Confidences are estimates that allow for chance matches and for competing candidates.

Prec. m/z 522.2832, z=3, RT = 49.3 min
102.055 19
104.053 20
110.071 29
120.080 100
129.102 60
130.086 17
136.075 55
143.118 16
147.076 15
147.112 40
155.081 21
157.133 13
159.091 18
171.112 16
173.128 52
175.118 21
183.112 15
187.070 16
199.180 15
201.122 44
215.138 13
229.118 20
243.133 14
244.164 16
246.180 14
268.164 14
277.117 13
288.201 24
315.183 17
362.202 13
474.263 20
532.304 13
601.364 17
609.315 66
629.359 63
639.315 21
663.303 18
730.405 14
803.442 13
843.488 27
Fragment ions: 147.112 = y1 | 362.202 = y4 | 532.304 = y6 | 629.359 = y7 | 315.183 = y7++ | 609.315 = b5 | 129.102 = y1-H2O | 130.086 = y1-NH3 | 268.164 = int PGL | 104.053 = imm. M | 110.071 = imm. H
Best match: IHLMNPMVPGLTGGK
Certainty: 90%
Next best: nothing close
Elemental formula: C69H117N19O18S2
Precursor mass error: +0.8 ppm
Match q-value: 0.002
Observed mass: 1563.828 Da
Order not shown by the fragments: I1-N5, P6-V8, G10-L11, T12-G14

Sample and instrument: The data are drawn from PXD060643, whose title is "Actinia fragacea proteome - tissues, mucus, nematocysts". Sample origin: Actinia fragacea. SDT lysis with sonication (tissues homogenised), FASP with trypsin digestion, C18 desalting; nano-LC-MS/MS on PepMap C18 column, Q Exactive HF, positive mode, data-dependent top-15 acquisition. Proteins were cut into peptides with trypsin. Data were collected on Q Exactive HF.